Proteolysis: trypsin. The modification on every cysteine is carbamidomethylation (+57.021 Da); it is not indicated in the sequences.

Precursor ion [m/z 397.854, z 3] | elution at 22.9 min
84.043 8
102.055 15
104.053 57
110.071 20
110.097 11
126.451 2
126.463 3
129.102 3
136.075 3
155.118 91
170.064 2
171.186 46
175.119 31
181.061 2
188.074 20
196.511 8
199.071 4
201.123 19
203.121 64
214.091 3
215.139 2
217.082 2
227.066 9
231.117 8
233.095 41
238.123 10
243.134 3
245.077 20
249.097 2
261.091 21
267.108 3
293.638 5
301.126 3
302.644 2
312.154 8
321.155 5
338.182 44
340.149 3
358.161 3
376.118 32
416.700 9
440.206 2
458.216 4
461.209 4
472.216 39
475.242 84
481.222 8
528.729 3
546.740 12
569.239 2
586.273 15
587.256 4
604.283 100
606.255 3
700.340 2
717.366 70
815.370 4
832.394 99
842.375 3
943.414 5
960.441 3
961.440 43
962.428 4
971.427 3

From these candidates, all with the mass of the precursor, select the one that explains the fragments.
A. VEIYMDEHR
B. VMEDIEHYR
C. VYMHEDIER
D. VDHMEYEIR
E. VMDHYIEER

Answer B: VMEDIEHYR. Matched b and y ions by option: 2 for A, 13 for B, 2 for C, 2 for D and 5 for E.

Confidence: 99%
Explained peaks: 175.119 [y1], 338.182 [y2], 475.242 [y3], 238.123 [y3²⁺], 604.283 [y4], 302.644 [y4²⁺], 717.366 [y5], 832.394 [y6], 416.700 [y6²⁺], 961.440 [y7], 481.222 [y7²⁺], 546.740 [y8²⁺], 231.117 [b2], 321.155 [y2-NH3], 458.216 [y3-NH3], 586.273 [y4-H2O], 587.256 [y4-NH3], 293.638 [y4-H2O²⁺], 700.340 [y5-NH3], 815.370 [y6-NH3], 472.216 [y7-H2O²⁺], 203.121 [a2], 215.139 [internal-IE-CO], 217.082 [internal-ED-CO], 227.066 [internal-ED-H2O], 233.095 [internal-ME-CO], 243.134 [internal-IE], 245.077 [internal-ED], 249.097 [internal-EH-H2O], 261.091 [internal-ME], 267.108 [internal-EH], 340.149 [internal-EDI-H2O], 358.161 [internal-EDI], 376.118 [internal-MED], 84.043 [imm E-H2O], 102.055 [imm E], 104.053 [imm M], 110.071 [imm H], 136.075 [imm Y]